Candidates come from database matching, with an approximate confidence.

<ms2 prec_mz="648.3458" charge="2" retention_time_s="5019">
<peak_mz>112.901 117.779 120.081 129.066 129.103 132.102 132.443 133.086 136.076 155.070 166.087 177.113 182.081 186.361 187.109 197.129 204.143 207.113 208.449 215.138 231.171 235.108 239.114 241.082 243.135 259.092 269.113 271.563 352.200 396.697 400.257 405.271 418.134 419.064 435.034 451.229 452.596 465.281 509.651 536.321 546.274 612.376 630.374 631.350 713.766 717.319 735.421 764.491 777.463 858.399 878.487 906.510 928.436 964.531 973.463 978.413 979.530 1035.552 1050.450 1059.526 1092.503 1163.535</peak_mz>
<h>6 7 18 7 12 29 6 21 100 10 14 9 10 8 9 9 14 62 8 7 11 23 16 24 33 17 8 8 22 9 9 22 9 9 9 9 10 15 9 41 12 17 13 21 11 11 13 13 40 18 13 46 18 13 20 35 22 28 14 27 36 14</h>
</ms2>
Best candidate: THILALQEEEL [0.99]
Modifications: none
Monoisotopic mass: 1294.6769 Da
Precursor mass error: +0.1 ppm
Share of listed intensity explained: 24%
Bonds covered: 8 of 10
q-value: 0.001
From protein: Coiled-coil alpha-helical rod protein 1 (CCHCR1, Q8TD31)
Location: 302-312
What each peak is: 132.10 is y1, 239.11 is b2, 243.14 is y2-H2O, 352.20 is b3, 465.28 is b4, 536.32 is b5, 777.46 is b7, 906.51 is b8, 1035.55 is b9

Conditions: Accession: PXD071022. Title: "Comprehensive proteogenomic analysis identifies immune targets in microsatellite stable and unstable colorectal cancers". The specimen is from Homo sapiens. Sample details: material: primary tumor tissue (colon); clinical group: colorectal adenocarcinoma; extract: HLA class I peptides (W6/32 immunoprecipitation). The peptides were analyzed without enzymatic digestion. The instrument in this experiment was Orbitrap Ascend.